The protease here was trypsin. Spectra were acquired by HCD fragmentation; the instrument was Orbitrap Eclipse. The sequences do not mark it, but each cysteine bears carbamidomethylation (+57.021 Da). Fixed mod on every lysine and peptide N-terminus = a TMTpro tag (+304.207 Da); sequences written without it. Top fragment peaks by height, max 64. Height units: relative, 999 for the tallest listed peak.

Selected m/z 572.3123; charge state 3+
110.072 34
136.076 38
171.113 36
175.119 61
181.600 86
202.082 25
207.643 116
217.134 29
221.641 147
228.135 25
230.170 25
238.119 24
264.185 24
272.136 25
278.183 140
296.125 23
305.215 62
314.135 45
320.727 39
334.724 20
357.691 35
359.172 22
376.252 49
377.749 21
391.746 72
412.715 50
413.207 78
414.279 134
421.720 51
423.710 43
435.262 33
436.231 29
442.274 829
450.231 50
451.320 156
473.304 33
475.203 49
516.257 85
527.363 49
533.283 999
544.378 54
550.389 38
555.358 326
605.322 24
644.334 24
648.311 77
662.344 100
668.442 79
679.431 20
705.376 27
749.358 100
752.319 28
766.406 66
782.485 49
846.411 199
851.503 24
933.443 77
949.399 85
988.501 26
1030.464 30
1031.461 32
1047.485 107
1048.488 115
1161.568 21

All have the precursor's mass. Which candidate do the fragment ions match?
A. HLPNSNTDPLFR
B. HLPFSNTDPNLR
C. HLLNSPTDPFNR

Best fit: C
Count the b and y ions that match: 5 for A, 5 for B and 18 for C.

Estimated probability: 99%
Assignments: 110.072 [imm. H], 175.119 [y1], 202.082 [NS internal], 221.641 [b1 2+], 228.135 [LN internal], 272.136 [y2-NH3], 278.183 [b2 2+], 296.125 [PTD-H2O internal], 305.215 [tag ion], 314.135 [PTD internal], 334.724 [b3 2+], 359.172 [PFN internal], 391.746 [b4 2+], 414.279 [a1], 423.710 [y7 2+], 435.262 [b5 2+], 436.231 [y3], 442.274 [b1], 516.257 [y4-NH3], 527.363 [a2], 533.283 [y4], 555.358 [b2], 648.311 [y5], 668.442 [b3], 705.376 [b10-NH3 2+], 749.358 [y6], 782.485 [b4], 846.411 [y7], 851.503 [b5-H2O], 933.443 [y8], 1030.464 [y9-NH3], 1031.461 [y9-NH3 isotope], 1047.485 [y9], 1048.488 [y9 isotope]